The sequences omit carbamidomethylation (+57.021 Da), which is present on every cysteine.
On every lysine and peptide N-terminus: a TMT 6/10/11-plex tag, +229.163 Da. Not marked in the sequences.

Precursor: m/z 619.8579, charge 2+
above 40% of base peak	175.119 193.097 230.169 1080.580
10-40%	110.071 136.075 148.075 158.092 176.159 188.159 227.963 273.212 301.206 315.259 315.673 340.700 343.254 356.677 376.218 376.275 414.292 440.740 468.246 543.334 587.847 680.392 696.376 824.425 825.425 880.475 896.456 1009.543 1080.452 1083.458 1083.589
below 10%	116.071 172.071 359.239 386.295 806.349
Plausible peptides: {"IAEHAELAR": "almost certain"}
PTMs: only the fixed ones | Share of listed intensity explained: 52% | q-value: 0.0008 | Protein match: Membrane-associated protein Hem (Hem, P55162) | Protein's organism: Drosophila melanogaster | Measured neutral mass: 1237.701 Da
Fragment annotation:
- tag ion, 230.169
- y1, 175.119
- imm H, 110.071
- b4^2, 340.700
- b3, 543.334
- b2, 414.292
- b6^2, 440.740
- y7, 825.425
- b5^2, 376.218
- b6, 880.475
- y8, 896.456
- y6, 696.376
- b4, 680.392
- y1-17, 158.092
- a1, 315.259
- b1, 343.254
- y3, 359.239
- a2, 386.295

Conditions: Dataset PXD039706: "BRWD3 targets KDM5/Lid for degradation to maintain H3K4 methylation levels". The sample comes from Drosophila melanogaster. The sample: material: embryos; time: 18-24 h after egg laying; extract: anti-HA immunoprecipitation; mixed conditions: BRWD3-HA IP and Oregon-R control IP, 3 replicates each. Proteins were proteolysed with trypsin. Acquired on Orbitrap Fusion with HCD.